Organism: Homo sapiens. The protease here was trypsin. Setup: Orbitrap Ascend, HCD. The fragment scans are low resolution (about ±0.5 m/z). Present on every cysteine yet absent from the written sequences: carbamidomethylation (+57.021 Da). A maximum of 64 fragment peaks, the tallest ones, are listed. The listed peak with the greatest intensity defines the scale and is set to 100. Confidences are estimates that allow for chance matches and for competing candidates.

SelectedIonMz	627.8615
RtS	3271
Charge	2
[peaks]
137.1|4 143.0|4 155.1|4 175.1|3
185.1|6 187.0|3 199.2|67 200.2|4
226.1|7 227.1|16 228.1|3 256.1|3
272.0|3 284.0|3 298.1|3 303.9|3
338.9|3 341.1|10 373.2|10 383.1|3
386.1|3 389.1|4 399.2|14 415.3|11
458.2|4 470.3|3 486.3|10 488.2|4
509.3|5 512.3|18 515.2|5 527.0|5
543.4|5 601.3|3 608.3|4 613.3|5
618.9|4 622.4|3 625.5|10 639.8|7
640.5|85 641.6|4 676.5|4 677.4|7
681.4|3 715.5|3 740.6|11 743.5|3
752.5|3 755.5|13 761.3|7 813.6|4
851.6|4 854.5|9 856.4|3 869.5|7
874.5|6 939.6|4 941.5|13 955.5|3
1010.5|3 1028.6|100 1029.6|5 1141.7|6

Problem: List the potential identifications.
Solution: LISSVDPQFLK(+8) (confidence 0.99)

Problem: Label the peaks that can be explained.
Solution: y1-H2O (137.1), y1 (155.1), a2 (199.2), b2 (227.1), a4 (373.2), y3 (415.3), y4 (543.4), prec-H2O²⁺ (618.9), y5 (640.5), y5 iso1 (641.6), y6 (755.5), y7 (854.5), y8 (941.5), y9-H2O (1010.5), y9 (1028.6), y9 iso1 (1029.6), y10 (1141.7)

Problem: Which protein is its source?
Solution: Protein PBDC1 (PBDC1, Q9BVG4), residues 53 to 63.